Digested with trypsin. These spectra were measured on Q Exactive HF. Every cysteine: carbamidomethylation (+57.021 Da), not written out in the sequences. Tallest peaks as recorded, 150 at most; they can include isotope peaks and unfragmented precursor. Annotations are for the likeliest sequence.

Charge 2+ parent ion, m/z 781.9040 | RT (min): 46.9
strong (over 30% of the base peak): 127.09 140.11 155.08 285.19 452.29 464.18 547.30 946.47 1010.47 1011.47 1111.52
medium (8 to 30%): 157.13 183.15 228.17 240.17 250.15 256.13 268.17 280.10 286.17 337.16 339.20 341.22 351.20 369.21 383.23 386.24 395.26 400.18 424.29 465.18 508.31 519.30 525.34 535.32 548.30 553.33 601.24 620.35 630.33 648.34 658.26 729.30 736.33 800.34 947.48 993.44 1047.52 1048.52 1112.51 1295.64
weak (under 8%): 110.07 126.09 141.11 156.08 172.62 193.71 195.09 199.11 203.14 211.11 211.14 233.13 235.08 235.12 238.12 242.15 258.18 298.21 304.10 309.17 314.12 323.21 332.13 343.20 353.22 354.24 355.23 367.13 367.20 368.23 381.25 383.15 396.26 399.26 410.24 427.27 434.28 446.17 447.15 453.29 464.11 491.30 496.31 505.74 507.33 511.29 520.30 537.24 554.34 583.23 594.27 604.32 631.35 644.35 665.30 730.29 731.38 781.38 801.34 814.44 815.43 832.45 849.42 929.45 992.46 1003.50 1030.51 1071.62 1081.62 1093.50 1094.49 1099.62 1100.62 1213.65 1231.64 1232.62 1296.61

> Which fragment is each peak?
280.10 [y(2)], 367.13 [y(3)], 464.18 [y(4)], 601.24 [y(5)], 658.26 [y(6)], 729.30 [y(7)], 800.34 [y(8)], 1010.47 [y(10)], 505.74 [y(10)²⁺], 1111.52 [y(11)], 1295.64 [y(12)], 155.08 [b(2)], 268.17 [b(3)], 452.29 [b(4)], 553.33 [b(5)], 1099.62 [b(11)], 400.18 [y(4)-CH4SO], 446.17 [y(4)-H2O], 447.15 [y(4)-NH3], 537.24 [y(5)-CH4SO], 583.23 [y(5)-H2O], 594.27 [y(6)-CH4SO], 665.30 [y(7)-CH4SO], 736.33 [y(8)-CH4SO], 849.42 [y(9)-CH4SO], 946.47 [y(10)-CH4SO], 992.46 [y(10)-H2O], 993.44 [y(10)-NH3], 1047.52 [y(11)-CH4SO], 1093.50 [y(11)-H2O], 1094.49 [y(11)-NH3], 1231.64 [y(12)-CH4SO], 250.15 [b(3)-H2O], 434.28 [b(4)-H2O], 535.32 [b(5)-H2O], 1081.62 [b(11)-H2O], 127.09 [a(2)], 240.17 [a(3)], 424.29 [a(4)], 525.34 [a(5)], 183.15 [int. PL-CO], 195.09 [int. GH], 199.11 [int. TP], 211.14 [int. PL], 235.08 [int. SM[Oxidation]], 235.12 [int. HP], 258.18 [int. K[Propionyl]T-CO], 286.17 [int. K[Propionyl]T], 298.21 [int. LK[Propionyl]], 314.12 [int. PSM[Oxidation]-H2O], 332.13 [int. PSM[Oxidation]], 337.16 [int. AAGH], 353.22 [int. PIAA], 381.25 [int. LK[Propionyl]T-H2O], 383.23 [int. K[Propionyl]TP], 395.26 [int. PLK[Propionyl]], 399.26 [int. LK[Propionyl]T], 410.24 [int. PIAAG], 496.31 [int. PLK[Propionyl]T], 547.30 [int. PIAAGH], 110.07 [H immonium], 156.08 [b(2) isotope], 396.26 [int. PLK[Propionyl] isotope], 453.29 [b(4) isotope], 465.18 [y(4) isotope], 548.30 [int. PIAAGH isotope], 554.34 [b(5) isotope], 801.34 [y(8) isotope], 947.48 [y(10)-CH4SO isotope], 1011.47 [y(10) isotope], 1048.52 [y(11)-CH4SO isotope], 1100.62 [b(11) isotope]

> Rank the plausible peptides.
GPLK[Propionyl]TPIAAGHPSM[Oxidation]N, probable, 90%

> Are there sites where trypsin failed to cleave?
The peptide contains none.